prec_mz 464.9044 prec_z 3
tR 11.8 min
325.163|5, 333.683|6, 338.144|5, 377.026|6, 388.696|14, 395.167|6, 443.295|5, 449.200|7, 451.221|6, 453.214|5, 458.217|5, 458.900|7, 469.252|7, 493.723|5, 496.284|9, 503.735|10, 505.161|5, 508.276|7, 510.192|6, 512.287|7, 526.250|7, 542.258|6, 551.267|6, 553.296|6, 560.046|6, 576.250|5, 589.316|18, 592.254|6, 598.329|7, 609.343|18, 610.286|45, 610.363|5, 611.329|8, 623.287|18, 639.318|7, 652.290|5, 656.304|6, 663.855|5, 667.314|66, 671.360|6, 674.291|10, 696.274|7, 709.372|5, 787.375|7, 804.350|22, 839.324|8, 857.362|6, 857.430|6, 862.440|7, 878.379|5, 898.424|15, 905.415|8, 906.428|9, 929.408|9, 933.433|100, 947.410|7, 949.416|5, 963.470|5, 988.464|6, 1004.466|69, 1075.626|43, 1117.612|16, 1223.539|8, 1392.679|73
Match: RGPPSDGHEALEK
Probability correct: 90%
Could also be: none
PTMs: none; Calculated mass: 1391.6793 Da; Precursor mass error: +8.6 ppm; Share of listed intensity explained: 50%; Bond coverage: 6 of 12; Protein: TRIO and F-actin-binding protein (TRIOBP, Q9H2D6); Protein's organism: Homo sapiens; Observed mass: 1391.691 Da
Assigned peaks: 338.144 -> int(HEA), 395.167 -> int(GHEA), 458.900 -> p-18^3+, 493.723 -> b10-18^2+, 589.316 -> y5, 610.286 -> b6, 639.318 -> a7, 667.314 -> b7, 898.424 -> y8, 905.415 -> a9, 933.433 -> b9, 1004.466 -> b10, 1392.679 -> p

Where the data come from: The sample was taken from Homo sapiens. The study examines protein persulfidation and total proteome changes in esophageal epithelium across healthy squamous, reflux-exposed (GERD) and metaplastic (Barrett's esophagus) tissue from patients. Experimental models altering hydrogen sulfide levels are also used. Sample details: material: esophageal biopsy. Proteins were subjected to digestion with trypsin. Acquired on timsTOF Pro 2.